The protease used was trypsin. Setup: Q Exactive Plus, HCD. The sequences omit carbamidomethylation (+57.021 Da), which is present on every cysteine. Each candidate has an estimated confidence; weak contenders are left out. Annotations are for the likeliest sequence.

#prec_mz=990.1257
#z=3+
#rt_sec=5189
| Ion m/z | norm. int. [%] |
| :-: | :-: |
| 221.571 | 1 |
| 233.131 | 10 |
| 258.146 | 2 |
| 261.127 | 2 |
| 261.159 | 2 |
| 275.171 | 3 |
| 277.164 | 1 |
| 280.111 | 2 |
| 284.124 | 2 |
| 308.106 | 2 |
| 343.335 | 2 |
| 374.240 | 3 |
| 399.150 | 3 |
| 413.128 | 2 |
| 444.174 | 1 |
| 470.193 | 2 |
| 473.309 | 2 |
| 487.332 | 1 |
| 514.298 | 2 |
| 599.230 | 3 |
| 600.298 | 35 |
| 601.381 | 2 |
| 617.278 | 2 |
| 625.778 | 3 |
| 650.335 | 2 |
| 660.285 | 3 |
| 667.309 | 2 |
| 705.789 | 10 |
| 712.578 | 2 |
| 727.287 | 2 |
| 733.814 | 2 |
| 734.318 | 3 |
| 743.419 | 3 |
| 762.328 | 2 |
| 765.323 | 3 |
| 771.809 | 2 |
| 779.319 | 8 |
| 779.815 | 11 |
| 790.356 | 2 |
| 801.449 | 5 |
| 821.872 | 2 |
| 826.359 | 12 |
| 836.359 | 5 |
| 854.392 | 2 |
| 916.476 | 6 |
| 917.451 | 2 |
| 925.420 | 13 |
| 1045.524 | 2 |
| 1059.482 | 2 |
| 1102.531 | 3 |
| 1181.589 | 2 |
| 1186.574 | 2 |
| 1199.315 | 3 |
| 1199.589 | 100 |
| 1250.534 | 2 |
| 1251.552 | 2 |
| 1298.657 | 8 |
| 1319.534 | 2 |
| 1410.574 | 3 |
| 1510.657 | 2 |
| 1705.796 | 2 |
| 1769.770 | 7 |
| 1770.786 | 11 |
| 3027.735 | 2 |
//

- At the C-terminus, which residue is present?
  It is lysine (K).

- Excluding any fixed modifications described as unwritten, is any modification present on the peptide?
  Yes, report oxidation on M1.

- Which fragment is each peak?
  275.171 y2 | 374.240 y3 | 473.309 y4 | 801.449 y7 | 916.476 y8 | 1045.524 y9 | 1102.531 y10 | 1199.589 y11 | 600.298 y11²⁺ | 1298.657 y12 | 261.127 b2 | 1250.534 b11 | 625.778 b11²⁺ | 1410.574 b12 | 705.789 b12²⁺ | 779.319 b13²⁺ | 1769.770 b15 | 258.146 y2-NH3 | 1181.589 y11-H2O | 1705.796 b15-CH4SO | 925.420 b16-NH3²⁺ | 233.131 a2 | 261.159 internal FL | 280.111 internal CF-CO | 284.124 internal PGE | 308.106 internal CF | 399.150 internal PGED | 444.174 internal DAEQ | 599.230 internal PGEDAE | 779.815 b13²⁺ M+1 | 1770.786 b15 M+1

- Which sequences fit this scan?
  M[+15.9949]ICYGASSHNLCFLVPGEDAEQVVQK
Reliability: secure

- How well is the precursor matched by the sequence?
  We calculate m/z 990.1261, so the error is -0.4 ppm.

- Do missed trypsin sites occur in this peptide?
  No site was missed.